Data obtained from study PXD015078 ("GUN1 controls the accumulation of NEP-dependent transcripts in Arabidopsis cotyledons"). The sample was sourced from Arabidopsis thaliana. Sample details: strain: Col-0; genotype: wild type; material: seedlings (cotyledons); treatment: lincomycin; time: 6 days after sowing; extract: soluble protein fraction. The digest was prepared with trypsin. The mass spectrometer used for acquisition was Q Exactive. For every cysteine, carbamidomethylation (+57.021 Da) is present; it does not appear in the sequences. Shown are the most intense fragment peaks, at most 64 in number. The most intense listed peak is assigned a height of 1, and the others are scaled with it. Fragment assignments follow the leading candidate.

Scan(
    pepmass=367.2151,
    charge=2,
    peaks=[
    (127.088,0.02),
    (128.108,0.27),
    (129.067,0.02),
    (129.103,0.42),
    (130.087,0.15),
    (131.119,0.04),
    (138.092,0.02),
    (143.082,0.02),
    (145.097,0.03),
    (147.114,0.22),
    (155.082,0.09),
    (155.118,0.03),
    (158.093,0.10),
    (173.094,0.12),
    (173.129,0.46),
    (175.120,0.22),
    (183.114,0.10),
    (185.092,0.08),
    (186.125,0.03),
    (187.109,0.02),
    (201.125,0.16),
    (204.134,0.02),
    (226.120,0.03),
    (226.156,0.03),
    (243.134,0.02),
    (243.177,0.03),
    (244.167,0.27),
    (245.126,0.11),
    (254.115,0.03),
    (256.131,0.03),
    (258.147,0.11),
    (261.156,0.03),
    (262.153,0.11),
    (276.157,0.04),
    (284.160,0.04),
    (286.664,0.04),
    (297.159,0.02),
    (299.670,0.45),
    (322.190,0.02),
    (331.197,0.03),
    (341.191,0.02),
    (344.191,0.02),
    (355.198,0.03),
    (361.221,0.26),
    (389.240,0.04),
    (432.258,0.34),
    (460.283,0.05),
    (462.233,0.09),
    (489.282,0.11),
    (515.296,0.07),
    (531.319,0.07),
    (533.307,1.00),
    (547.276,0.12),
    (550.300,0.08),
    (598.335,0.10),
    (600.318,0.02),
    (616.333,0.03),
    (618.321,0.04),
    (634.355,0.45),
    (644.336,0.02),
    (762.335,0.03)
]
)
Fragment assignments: y1 +R = 175.12, y2 +S = 262.15, y3 +V = 361.22, y4 +A = 432.26, y5 +T = 533.31, y6 +T = 634.36, b2 +VT = 201.13, y1-NH3 = 158.09, y2-NH3 = 245.13, y3-NH3 = 344.19, y5-H2O = 515.30, b2-H2O = 183.11, b3-H2O = 284.16, b4-H2O = 355.20, a2 = 173.13, TA-CO internal = 145.10, TA-H2O internal = 155.08, TA internal = 173.09, VS internal = 187.11, AVS internal = 258.15
Proposed peptides:
1. VTTAVSR | confident
Molecular formula: C30H56N10O11; Monoisotopic mass: 732.4130 Da; Error: +3.6 ppm; Intensity explained: 54%; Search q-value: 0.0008; Measured neutral mass: 732.416 Da; Residues the ladder does not order: none